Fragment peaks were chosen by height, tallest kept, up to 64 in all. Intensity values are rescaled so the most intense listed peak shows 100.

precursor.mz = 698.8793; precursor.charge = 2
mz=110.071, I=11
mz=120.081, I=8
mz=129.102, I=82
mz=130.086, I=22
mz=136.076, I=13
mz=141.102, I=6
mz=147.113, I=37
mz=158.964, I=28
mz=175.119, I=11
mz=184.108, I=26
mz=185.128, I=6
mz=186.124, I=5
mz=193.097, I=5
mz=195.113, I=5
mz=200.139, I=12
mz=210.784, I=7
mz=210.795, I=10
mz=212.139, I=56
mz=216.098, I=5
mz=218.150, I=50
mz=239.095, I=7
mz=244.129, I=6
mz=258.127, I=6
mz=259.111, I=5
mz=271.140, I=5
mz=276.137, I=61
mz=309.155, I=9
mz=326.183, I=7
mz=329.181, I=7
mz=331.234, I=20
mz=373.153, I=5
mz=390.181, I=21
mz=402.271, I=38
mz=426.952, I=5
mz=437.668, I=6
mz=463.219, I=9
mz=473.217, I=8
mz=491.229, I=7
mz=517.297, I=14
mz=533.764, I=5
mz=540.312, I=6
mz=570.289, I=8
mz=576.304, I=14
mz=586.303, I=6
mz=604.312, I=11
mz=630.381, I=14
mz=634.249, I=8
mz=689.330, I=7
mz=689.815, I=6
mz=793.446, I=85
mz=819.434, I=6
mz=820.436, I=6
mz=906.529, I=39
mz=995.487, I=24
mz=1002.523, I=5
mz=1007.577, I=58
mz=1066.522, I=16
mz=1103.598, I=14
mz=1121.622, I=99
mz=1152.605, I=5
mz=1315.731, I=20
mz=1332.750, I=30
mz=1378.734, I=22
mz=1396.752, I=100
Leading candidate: M(ox)KNTIYLDALAK 99%
Theoretical neutral mass: 1395.7432 Da; Precursor error: +0.6 ppm; Matched intensity: 76%; Backbone bonds with an ion: 10 of 11; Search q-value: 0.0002; Protein match: Archaeal A1A0-type ATP synthase, subunit C (atpC, A0A060HTY0); Location: 46-57; Protein's organism: Nitrososphaera viennensis; Precursor neutral mass: 1395.744 Da; Residues the ladder does not order: M1-K2
Peak identities:
m/z 129.102: y1-H2O
m/z 130.086: y1-NH3
m/z 136.076: imm(Y)
m/z 147.113: y1
m/z 185.128: AL internal
m/z 200.139: y2-H2O
m/z 212.139: b2-CH4SO
m/z 216.098: NT internal
m/z 218.150: y2
m/z 258.127: b2-H2O
m/z 259.111: b2-NH3
m/z 276.137: b2
m/z 326.183: b3-CH4SO
m/z 329.181: NTI internal
m/z 331.234: y3
m/z 373.153: b3-NH3
m/z 390.181: b3
m/z 402.271: y4
m/z 463.219: YLDA internal
m/z 473.217: b4-H2O
m/z 491.229: b4
m/z 517.297: y5
m/z 533.764: b9²⁺
m/z 540.312: b5-CH4SO
m/z 586.303: b5-H2O
m/z 604.312: b5
m/z 630.381: y6
m/z 793.446: y7
m/z 906.529: y8
m/z 995.487: b8
m/z 1002.523: b9-CH4SO
m/z 1007.577: y9
m/z 1066.522: b9
m/z 1121.622: y10
m/z 1396.752: prec

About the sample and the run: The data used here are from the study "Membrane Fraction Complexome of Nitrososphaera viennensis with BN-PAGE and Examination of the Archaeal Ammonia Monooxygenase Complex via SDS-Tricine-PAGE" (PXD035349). Sample origin: Nitrososphaera viennensis EN76. Sample details: strain: EN76; material: membrane fraction; medium: freshwater medium with ammonium chloride and pyruvate; setting: continuous bioreactor culture; extract: n-dodecyl-beta-D-maltoside solubilised membrane proteins, gel bands. Proteins were subjected to digestion with trypsin. Spectra were acquired on Q Exactive HF. The software merged each recognised isotope cluster into one peak at charge 1.